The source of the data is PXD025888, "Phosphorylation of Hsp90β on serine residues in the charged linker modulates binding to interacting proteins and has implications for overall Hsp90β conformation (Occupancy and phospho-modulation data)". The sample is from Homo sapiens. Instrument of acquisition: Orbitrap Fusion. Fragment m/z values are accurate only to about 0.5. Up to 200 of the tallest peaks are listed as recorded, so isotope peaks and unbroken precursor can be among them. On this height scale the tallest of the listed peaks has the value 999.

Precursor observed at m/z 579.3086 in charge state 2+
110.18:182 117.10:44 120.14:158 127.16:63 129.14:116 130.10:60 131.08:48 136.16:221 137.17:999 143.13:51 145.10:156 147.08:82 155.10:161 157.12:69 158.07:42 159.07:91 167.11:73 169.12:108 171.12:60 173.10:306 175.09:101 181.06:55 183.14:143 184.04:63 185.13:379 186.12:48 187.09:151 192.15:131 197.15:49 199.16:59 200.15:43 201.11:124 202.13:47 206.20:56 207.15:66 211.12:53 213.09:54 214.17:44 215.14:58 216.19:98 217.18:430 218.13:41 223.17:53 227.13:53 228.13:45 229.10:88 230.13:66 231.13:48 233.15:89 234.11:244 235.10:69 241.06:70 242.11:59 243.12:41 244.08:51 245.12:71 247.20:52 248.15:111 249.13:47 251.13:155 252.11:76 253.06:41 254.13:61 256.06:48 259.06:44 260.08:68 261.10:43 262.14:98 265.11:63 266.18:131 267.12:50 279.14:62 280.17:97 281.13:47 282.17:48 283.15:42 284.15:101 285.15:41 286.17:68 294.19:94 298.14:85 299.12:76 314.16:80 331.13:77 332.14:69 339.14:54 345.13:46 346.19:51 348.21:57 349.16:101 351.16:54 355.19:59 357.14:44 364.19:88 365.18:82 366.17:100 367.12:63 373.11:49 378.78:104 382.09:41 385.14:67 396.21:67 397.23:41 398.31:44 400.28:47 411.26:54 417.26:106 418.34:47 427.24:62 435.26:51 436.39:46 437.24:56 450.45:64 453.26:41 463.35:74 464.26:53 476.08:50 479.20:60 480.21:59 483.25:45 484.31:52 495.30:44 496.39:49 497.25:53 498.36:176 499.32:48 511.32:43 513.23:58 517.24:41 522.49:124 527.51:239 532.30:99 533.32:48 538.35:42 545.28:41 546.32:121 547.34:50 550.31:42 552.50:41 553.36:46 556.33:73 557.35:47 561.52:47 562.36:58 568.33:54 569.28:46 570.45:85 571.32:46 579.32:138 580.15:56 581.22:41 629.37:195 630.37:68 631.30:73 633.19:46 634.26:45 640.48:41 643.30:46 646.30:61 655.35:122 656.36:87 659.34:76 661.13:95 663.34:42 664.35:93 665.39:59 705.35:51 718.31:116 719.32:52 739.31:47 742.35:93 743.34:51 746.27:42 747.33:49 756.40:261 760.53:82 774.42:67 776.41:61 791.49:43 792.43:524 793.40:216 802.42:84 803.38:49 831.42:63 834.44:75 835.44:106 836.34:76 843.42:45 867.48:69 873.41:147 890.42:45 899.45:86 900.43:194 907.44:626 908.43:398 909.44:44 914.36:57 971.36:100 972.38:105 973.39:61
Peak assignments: 907.44 -> y7, 792.43 -> y6, 908.43 -> y7 13C, 185.13 -> y1, 234.11 -> b2-NH3, 136.16 -> immonium Y, 793.40 -> y6 13C, 629.37 -> y5, 498.36 -> y4, 251.13 -> b2, 522.49 -> y8++, 349.16 -> b3-NH3, 366.17 -> b3, 280.17 -> y2-H2O, 233.15 -> b2-H2O, 298.14 -> y2, 570.45 -> p-H2O++, 630.37 -> y5 13C, 774.42 -> y6-H2O, 348.21 -> b3-H2O, 411.26 -> y3, 223.17 -> a2, 747.33 -> b6, 499.32 -> y4 13C, 643.30 -> b5-NH3, 843.42 -> b7-NH3
Interpretation: NK[Label:13C(6)15N(2)]DYMSIIR[Label:13C(6)15N(4)] - 99%
Modified residues: a heavy SILAC label on K2 and a heavy SILAC label on R9
Calculated mass: 1156.6029 Da
Mass error: -0.3 ppm
Explained intensity: 24%
Backbone bonds with an ion: 8 of 8
Observed mass: 1156.603 Da